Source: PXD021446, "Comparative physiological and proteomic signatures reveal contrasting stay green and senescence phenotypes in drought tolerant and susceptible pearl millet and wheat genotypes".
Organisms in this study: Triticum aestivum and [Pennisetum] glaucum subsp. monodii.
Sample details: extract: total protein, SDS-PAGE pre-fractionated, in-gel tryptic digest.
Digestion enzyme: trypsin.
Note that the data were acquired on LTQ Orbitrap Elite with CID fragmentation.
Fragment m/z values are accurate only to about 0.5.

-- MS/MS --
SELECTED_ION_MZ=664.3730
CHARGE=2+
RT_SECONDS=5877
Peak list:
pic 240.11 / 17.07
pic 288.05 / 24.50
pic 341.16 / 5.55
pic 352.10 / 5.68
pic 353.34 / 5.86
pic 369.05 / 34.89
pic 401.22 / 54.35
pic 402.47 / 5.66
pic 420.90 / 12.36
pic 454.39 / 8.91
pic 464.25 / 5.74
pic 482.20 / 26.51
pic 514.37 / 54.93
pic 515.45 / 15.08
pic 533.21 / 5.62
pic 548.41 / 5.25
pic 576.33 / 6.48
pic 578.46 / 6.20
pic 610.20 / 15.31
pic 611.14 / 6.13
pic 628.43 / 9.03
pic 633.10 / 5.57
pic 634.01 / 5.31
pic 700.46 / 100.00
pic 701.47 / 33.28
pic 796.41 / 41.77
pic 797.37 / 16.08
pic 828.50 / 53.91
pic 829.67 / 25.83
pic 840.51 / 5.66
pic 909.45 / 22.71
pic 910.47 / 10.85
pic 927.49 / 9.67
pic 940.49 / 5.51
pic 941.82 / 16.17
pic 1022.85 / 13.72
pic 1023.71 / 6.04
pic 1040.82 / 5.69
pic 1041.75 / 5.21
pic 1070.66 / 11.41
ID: EQELQWLLLR, probability 99%
Modifications: none
Formula: C61H98N16O17
Monoisotopic mass: 1326.7296 Da
Mass error: +1.4 ppm
Explained intensity: 77%
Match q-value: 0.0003
Residues the ladder does not order: E1-Q2, E3-L4, L9-R10
What each peak is: 700.46 is y5; 514.37 is y4; 401.22 is y3; 828.50 is y6; 796.41 is b6-H2O; 369.05 is b3-H2O; 701.47 is y5 M+1; 482.20 is b4-H2O; 829.67 is y6 M+1; 288.05 is y2; 909.45 is b7-H2O; 240.11 is b2-H2O; 610.20 is b5-H2O; 515.45 is y4 M+1; 1070.66 is y8; 927.49 is b7; 628.43 is b5; 611.14 is b5-H2O M+1